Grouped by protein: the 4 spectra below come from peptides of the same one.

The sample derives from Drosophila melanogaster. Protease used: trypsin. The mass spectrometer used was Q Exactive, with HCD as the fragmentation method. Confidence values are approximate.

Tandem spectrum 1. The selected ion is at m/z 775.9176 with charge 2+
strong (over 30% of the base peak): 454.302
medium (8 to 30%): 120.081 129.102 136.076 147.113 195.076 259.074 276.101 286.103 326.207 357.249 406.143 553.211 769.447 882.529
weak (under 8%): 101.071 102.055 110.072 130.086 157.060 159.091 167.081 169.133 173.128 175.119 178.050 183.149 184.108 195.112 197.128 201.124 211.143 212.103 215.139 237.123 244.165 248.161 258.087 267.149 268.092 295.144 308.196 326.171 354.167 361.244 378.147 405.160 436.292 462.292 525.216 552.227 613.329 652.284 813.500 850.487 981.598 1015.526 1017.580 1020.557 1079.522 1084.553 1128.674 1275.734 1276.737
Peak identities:
ion	m/z
y4+	454.302
Imm-F	120.081
b3-NH3+	406.143
b2-NH3+	259.074
y8+	882.529
y3+	357.249
y1+	147.113
y1-H2O+	129.102
b4-NH3+	553.211
b2+	276.101
y7+	769.447
y9+	981.598
PPI internal	308.196
y4-H2O+	436.292
y1-NH3+	130.086
FF-CO internal	267.149
a1+	101.071
b9-H2O+	1079.522
PI-CO internal	183.149
LS internal	201.124
b4-H2O+	552.227
FF internal	295.144
b5-NH3+	652.284
y11+ M+1	1276.737
y10+	1128.674
PI internal	211.143
PP internal	195.112
y11+	1275.734
LDP internal	326.171
b2-CH4SO+	212.103
LS-CO internal	173.128
b3-H2O+	405.160
Match: QM[+15.9949]FFVLSLDPPIK - firm, 99%

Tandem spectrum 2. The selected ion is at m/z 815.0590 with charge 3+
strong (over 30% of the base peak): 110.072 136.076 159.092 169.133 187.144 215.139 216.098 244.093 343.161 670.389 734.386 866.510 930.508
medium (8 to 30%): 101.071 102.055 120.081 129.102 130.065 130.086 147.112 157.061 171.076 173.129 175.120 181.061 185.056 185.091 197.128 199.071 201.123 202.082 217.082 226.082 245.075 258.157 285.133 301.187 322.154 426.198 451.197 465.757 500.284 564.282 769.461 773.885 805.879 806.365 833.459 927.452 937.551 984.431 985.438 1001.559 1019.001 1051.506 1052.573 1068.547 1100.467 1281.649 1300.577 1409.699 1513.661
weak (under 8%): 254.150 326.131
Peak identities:
ion	m/z
b2+	244.093
a2+	216.098
Imm-H	110.072
y6+	734.386
TL-CO internal	187.144
y8-CH4SO+	866.510
TL internal	215.139
y6-CH4SO+	670.389
PV-CO internal	169.133
b3+	343.161
y8+	930.508
b2-H2O+	226.082
Imm-E	102.055
VT internal	201.123
y8++	465.757
y9-CH4SO+	937.551
Imm-F	120.081
y4+	564.282
PV internal	197.128
y7-CH4SO+	769.461
y2-CH4SO+	258.157
y1+	175.120
y2+	322.154
VT-CO internal	173.129
y7+	833.459
b13+	1513.661
Imm-Q	101.071
FH internal	285.133
y3+	451.197
y12-CH4SO+	1281.649
y14-CH4SO++	773.885
b4-H2O+	426.198
y10-CH4SO+	1052.573
y14++	805.879
y4-CH4SO+	500.284
y13-CH4SO+	1409.699
PVG internal	254.150
b3-NH3+	326.131
Match: NEVTLEFHQNDDAPVGLLEM[+15.9949]R - firm, 99%

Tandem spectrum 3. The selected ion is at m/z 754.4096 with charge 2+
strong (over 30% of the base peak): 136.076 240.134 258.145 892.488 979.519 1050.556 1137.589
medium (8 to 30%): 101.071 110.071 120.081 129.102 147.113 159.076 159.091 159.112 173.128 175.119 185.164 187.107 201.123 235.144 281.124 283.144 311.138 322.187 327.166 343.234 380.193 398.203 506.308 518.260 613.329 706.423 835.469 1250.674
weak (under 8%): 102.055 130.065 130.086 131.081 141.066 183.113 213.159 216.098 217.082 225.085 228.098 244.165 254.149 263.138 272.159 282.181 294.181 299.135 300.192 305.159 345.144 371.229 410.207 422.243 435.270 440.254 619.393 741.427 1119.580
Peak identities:
ion	m/z
y11+	1137.589
b3-H2O+	240.134
y9+	979.519
y10+	1050.556
b3+	258.145
y8+	892.488
y12+	1250.674
y6+	706.423
Imm-F	120.081
SV-CO internal	159.112
y1+	175.119
y2+	322.187
b2+	159.076
y4+	506.308
IS internal	201.123
IS-CO internal	173.128
VI-CO internal	185.164
SV internal	187.107
a4+	343.234
y7+	835.469
y3+	435.270
y11-H2O+	1119.580
b4+	371.229
y5+	619.393
ASG internal	216.098
ISA-H2O internal	254.149
a2+	131.081
IS-H2O internal	183.113
VI internal	213.159
Imm-E	102.055
b5-H2O+	440.254
SVI-H2O internal	282.181
ES internal	217.082
y2-NH3+	305.159
b2-H2O+	141.066
SVI internal	300.192
ISA internal	272.159
Match: ASVISASGESIAIFR - firm, 99%

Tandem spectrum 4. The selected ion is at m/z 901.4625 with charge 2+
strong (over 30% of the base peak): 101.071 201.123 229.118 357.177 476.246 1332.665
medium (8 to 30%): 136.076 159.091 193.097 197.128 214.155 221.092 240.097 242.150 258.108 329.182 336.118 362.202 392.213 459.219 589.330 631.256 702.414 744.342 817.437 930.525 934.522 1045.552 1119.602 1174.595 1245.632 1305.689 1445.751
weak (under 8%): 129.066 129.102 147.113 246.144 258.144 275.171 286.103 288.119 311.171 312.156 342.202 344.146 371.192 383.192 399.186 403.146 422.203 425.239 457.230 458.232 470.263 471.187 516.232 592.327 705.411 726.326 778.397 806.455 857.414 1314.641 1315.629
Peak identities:
ion	m/z
b3+	357.177
Imm-Q	101.071
y4+	476.246
y12+	1332.665
b2+	229.118
a2+	201.123
y9+	1045.552
QI-CO internal	214.155
EQ internal	258.108
y7+	817.437
y10+	1174.595
y5+	589.330
y11+	1245.632
y6+	702.414
y3+	362.202
y8+	930.525
y13+	1445.751
EQ-H2O internal	240.097
y4-NH3+	459.219
QI internal	242.150
a3+	329.182
b4+	470.263
SAED internal	403.146
y2-NH3+	258.144
y4-H2O+	458.232
y12-NH3+	1315.629
y1+	147.113
DID internal	344.146
y14-H2O++	778.397
y1-H2O+	129.102
DIDL internal	457.230
SAE internal	288.119
y12-H2O+	1314.641
IDL internal	342.202
y2+	275.171
EQI internal	371.192
Match: VEQISAEDIDLINSQK - firm, 99%

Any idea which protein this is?
FACT complex subunit Ssrp1 (Ssrp, Q05344).

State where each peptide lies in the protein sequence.
VEQISAEDIDLINSQK (40-55), NEVTLEFHQNDDAPVGLLEMR (144-164), ASVISASGESIAIFR (189-203), QMFFVLSLDPPIK (252-264).

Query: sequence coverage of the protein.
Coverage: 65 of 723 residues, 9%.